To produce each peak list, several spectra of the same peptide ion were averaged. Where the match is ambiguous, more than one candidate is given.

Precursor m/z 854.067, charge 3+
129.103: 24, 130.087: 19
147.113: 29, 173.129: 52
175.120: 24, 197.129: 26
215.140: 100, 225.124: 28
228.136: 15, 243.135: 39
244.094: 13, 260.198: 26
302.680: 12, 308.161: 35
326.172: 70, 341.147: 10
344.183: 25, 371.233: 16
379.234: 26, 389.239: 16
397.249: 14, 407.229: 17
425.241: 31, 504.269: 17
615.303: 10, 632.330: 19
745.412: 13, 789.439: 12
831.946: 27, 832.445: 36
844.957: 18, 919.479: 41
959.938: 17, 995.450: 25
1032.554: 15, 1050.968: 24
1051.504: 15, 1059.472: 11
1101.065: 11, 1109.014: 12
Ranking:
1. ELTVQASTGTNSDSDLSSIQDEIK with a sodium ion in place of a proton (+21.982 Da); the site is not settled, probability 99%
Peak annotations:
y1-H2O+	129.10
y1-NH3+	130.09
y1+	147.11
a2+	215.14
b2-H2O+	225.12
int. VQ	228.14
b2+	243.14
int. QD	244.09
y2+	260.20
b3-H2O+	326.17
b3+	344.18
y3-H2O+	371.23
y3+	389.24
b4-H2O+	425.24
y4+	504.27
y5-NH3+	615.30
y5+	632.33
y6+	745.41
y7+	832.45
y8+	919.48
y18++	959.94
y19++	995.45
y9+	1032.55
y20-NH3++	1050.97
y20++	1059.47
y21++	1109.01

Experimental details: The sample is from Escherichia coli. Dissociation method: HCD.